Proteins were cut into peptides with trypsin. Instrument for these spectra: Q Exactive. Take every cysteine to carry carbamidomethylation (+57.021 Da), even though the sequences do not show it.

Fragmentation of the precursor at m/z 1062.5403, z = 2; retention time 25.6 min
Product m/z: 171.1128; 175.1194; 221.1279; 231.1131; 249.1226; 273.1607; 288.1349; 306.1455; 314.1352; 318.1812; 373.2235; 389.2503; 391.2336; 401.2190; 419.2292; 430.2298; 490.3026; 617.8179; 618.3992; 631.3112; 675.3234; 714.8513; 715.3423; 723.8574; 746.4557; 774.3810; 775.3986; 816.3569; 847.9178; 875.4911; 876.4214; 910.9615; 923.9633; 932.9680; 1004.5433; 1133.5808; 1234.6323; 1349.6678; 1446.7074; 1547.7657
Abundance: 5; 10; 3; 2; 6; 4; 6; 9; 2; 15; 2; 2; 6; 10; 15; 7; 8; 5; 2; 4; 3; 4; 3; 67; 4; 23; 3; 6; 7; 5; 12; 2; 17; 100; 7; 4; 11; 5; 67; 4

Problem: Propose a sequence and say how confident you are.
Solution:
- MKIGFTPDTEEEQKTTLR | confident

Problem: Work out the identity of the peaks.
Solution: {"171.1128": "int(IG)", "175.1194": "y1", "221.1279": "int(FT-CO)", "231.1131": "int(FT-H2O)", "249.1226": "int(FT)", "288.1349": "int(GFT-H2O)", "306.1455": "int(GFT)", "314.1352": "int(TPD)", "318.1812": "int(IGF)", "373.2235": "b3", "389.2503": "y3", "419.2292": "int(IGFT)", "490.3026": "y4", "617.8179": "y10^2", "618.3992": "y5", "675.3234": "y11^2", "714.8513": "y12-H2O^2", "715.3423": "y12-NH3^2", "723.8574": "y12^2", "746.4557": "y6", "774.3810": "y13^2", "847.9178": "y14^2", "875.4911": "y7", "876.4214": "y15^2", "923.9633": "y16-H2O^2", "932.9680": "y16^2", "1004.5433": "y8", "1133.5808": "y9", "1234.6323": "y10", "1349.6678": "y11", "1446.7074": "y12", "1547.7657": "y13"}

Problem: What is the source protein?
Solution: Lipoprotein (MXAN_7039, Q1CWS1), residues 364 to 381.

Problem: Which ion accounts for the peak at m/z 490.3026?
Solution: At m/z 490.3026: y4, corresponding to the last 4 residues (TTLR), charge 1+.